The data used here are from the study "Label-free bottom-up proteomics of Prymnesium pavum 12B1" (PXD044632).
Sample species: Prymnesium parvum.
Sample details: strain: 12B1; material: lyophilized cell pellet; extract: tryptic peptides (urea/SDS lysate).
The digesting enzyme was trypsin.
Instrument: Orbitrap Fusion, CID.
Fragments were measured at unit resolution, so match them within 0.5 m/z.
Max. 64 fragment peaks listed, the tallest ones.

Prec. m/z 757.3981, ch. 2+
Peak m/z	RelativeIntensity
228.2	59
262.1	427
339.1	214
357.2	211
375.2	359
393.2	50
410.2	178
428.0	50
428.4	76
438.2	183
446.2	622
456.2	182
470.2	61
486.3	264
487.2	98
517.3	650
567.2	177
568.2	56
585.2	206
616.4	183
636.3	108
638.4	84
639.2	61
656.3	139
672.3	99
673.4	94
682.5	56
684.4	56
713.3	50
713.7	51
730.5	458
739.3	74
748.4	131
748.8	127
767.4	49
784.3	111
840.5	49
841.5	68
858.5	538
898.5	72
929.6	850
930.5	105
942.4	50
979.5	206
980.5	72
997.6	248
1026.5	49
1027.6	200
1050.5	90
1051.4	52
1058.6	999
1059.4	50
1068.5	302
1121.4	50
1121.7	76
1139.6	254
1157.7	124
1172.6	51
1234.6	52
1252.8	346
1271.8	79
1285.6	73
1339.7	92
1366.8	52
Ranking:
- ELNVEAQNVAALSR	firm, 99%
Mods: none
Formula: C63H108N20O23
Calculated monoisotopic mass: 1512.7896 Da
Error: -5.3 ppm
Intensity explained: 80%
Bonds covered: 12 of 13
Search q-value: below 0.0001
Observed mass: 1512.782 Da
Order not fixed by the main ion series: E1-L2
Peaks accounted for:
* 262.1 = y2
* 339.1 = b3-H2O
* 357.2 = b3
* 375.2 = y3
* 438.2 = b4-H2O
* 446.2 = y4
* 456.2 = b4
* 517.3 = y5
* 567.2 = b5-H2O
* 585.2 = b5
* 616.4 = y6
* 636.3 = y12++
* 638.4 = b6-H2O
* 656.3 = b6
* 713.3 = y7-NH3
* 730.5 = y7
* 748.4 = p-H2O++
* 767.4 = b7-NH3
* 784.3 = b7
* 840.5 = y8-H2O
* 841.5 = y8-NH3
* 858.5 = y8
* 898.5 = b8
* 929.6 = y9
* 930.5 = y9 13C
* 979.5 = b9-H2O
* 997.6 = b9
* 1050.5 = b10-H2O
* 1058.6 = y10
* 1068.5 = b10
* 1139.6 = b11
* 1157.7 = y11
* 1234.6 = b12-H2O
* 1252.8 = b12
* 1271.8 = y12
* 1339.7 = b13
* 1366.8 = y13-H2O